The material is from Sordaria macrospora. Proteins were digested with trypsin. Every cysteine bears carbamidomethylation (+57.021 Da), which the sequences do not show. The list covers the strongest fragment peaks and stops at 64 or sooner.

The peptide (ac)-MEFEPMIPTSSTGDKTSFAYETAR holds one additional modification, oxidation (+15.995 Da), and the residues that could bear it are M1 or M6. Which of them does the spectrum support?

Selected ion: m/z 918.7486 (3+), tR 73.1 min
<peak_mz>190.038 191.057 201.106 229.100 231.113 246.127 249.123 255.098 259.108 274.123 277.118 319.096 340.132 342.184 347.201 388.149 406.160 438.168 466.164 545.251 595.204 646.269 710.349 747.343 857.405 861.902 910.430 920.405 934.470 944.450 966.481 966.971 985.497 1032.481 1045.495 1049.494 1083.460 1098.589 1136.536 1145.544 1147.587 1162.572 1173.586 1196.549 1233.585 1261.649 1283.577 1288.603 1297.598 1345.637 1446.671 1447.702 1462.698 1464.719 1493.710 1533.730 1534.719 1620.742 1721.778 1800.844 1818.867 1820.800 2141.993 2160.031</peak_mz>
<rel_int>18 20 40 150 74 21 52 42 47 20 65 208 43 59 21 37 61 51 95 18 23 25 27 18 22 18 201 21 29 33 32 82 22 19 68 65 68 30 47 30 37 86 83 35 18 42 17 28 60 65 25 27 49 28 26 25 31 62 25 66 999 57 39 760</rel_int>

So it is M1: (ac)-M(ox)EFEPMIPTSSTGDKTSFAYETAR. It is M1, and not M6, that fits b2 at 319.096, b3 at 466.164 and y20 at 2160.031.

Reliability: near certain, 99%
Assignments: 201.106 int. PM-CO; 229.100 int. PM; 249.123 int. EF-CO; 255.098 b2-CH4SO; 259.108 int. EF-H2O; 277.118 int. EF; 319.096 b2; 342.184 int. PMI; 347.201 y3; 388.149 int. EFE-H2O; 406.160 int. EFE; 438.168 a3; 466.164 b3; 595.204 b4; 710.349 y6; 857.405 y7; 944.450 y8; 966.481 y18²⁺; 1045.495 y9; 1136.536 y21-NH3²⁺; 1173.586 y10; 1288.603 y11; 1345.637 y12; 1446.671 y13; 1533.730 y14; 1620.742 y15; 1721.778 y16; 1800.844 y17-H2O; 1818.867 y17; 2141.993 y20-H2O; 2160.031 y20
Probable co-eluting peptide: DATGPVTIYLM(ox)DGPDEK/2 at m/z 919.43, with 920.405 y8; 1083.460 y9; 1196.549 y10; 1297.598 y11; 1493.710 y13